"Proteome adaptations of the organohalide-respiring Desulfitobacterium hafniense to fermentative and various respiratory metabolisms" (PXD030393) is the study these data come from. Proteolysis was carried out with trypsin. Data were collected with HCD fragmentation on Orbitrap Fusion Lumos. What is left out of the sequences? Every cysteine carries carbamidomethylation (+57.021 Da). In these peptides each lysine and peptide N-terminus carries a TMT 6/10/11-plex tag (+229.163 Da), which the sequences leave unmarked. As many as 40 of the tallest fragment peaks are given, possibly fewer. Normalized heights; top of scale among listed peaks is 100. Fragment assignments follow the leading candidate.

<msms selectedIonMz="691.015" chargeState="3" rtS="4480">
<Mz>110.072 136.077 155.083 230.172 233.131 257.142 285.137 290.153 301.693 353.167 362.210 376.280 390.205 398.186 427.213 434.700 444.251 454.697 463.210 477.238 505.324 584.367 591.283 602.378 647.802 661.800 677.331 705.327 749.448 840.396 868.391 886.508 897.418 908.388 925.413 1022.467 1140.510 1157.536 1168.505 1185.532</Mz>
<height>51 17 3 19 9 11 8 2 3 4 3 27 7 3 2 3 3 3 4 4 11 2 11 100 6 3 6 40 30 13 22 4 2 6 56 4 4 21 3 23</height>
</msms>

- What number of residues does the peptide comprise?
  It contains 13 residues.

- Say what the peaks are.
  m/z 376.280: y1
m/z 505.324: y2
m/z 602.378: y3
m/z 301.693: y3^2+
m/z 749.448: y4
m/z 886.508: y5
m/z 390.205: b1
m/z 477.238: b2
m/z 591.283: b3
m/z 705.327: b4
m/z 868.391: b5
m/z 925.413: b6
m/z 1022.467: b7
m/z 1185.532: b8
m/z 661.800: b9^2+
m/z 584.367: y3-H2O
m/z 908.388: b6-NH3
m/z 1168.505: b8-NH3
m/z 362.210: a1
m/z 677.331: a4
m/z 840.396: a5
m/z 897.418: a6
m/z 1157.536: a8
m/z 155.083: internal GP
m/z 257.142: internal HF-CO
m/z 285.137: internal HF
m/z 398.186: internal PYH
m/z 110.072: immonium H
m/z 136.077: immonium Y
m/z 230.172: whole tag

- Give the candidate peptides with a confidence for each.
  CSNNYGPYHFPEK
Est. probability: 0.99
Other possibilities: none found

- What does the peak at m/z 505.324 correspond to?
  The peak at m/z 505.324 is the ion y2, which here means the last 2 residues (EK), charge 1+.

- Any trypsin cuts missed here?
  None were missed.